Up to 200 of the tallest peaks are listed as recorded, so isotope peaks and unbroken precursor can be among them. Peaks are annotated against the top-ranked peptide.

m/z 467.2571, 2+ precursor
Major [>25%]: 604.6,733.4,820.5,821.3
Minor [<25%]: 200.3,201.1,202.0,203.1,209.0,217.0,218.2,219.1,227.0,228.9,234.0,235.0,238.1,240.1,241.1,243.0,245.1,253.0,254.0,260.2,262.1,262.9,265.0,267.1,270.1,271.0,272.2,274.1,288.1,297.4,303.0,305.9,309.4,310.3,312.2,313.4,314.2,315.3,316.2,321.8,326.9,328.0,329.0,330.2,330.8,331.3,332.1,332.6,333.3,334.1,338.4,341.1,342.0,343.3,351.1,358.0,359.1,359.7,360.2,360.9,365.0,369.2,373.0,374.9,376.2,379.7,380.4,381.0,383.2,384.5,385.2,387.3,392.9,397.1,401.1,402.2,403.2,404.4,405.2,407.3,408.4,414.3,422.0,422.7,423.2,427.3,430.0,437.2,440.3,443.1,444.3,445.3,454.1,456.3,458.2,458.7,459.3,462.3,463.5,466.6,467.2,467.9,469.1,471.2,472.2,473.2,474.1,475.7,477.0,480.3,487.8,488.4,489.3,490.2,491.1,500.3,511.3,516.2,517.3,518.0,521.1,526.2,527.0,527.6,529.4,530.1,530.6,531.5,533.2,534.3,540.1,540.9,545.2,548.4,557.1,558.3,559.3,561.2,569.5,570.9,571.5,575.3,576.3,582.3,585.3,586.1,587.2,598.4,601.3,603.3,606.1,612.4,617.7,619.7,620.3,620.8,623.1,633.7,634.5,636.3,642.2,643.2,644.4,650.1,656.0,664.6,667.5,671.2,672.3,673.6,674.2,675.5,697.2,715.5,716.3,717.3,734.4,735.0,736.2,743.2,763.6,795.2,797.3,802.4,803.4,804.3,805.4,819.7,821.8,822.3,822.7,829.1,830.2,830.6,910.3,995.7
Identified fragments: 201.1 [b2], 218.2 [y2], 312.2 [b3-H2O], 331.3 [y3], 383.2 [b4-H2O], 401.1 [b4], 445.3 [y4-NH3], 462.3 [y4], 463.5 [y4 isotope], 472.2 [b5], 533.2 [y5], 534.3 [y5 isotope], 585.3 [b6-H2O], 586.1 [b6-H2O isotope], 603.3 [b6], 604.6 [y6], 733.4 [y7], 734.4 [y7 isotope], 820.5 [y8], 821.3 [y8 isotope]
Peptide call: ISEAAMIAK
Conf.: 0.99
Next best: none in contention
Mods: none
Precursor error: -0.5 ppm
Bonds covered: 7 of 8
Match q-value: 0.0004

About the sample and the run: The sample was taken from Arabidopsis thaliana. Sample conditions: genotype: DCS6 overexpression (YFP tag); treatment: immunoprecipitation bait DCS6 (YFP tag). Digestion of the proteins employed trypsin. Instrument: Orbitrap Fusion; fragmentation: HCD. Fragments were measured at unit resolution, so match them within 0.5 m/z.